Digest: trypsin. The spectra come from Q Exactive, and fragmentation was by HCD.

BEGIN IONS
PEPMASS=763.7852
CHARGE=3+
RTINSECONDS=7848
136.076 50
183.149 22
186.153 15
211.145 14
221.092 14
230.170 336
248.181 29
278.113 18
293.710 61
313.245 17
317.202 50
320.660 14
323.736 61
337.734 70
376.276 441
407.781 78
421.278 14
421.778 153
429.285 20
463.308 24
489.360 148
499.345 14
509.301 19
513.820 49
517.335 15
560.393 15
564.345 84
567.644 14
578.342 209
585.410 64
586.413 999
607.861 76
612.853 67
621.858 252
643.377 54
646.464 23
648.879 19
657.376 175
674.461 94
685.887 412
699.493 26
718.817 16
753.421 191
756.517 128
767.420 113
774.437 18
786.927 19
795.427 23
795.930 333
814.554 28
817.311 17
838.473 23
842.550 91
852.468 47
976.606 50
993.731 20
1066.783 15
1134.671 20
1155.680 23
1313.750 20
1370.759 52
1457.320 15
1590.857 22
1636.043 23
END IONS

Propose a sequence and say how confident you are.
1. [+229.1629]-SK[+229.1629]PAPSESAGYGIPLK[+229.1629] (confidence 0.99)

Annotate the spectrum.
586.413: y3; 376.276: y1; 685.887: b10++; 230.170: tag ion; 795.930: b12++; 621.858: b8++; 578.342: b7++; 657.376: b9++; 421.778: b4++; 489.360: y2; 756.517: y5; 767.420: b11++; 674.461: b2; 842.550: b4; 337.734: b2++; 612.853: b8-H2O++; 293.710: y3++; 1370.759: b10; 317.202: b1; 976.606: y7; 136.076: imm(Y); 513.820: b6++; 852.468: b13++; 814.554: a4; 699.493: y4; 646.464: a2; 1155.680: b7; 183.149: int(IP-CO); 1590.857: b12; 1313.750: b9; 1134.671: y9; 786.927: b12-H2O++; 278.113: int(GYG); 221.092: int(GY); 211.145: int(IP)

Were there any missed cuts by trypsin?
It has none.

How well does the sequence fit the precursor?
Referenced to the computed m/z of 763.7856, the error is -0.5 ppm.

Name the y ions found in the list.
y1, y2, y3, y4, y5, y7 and y9.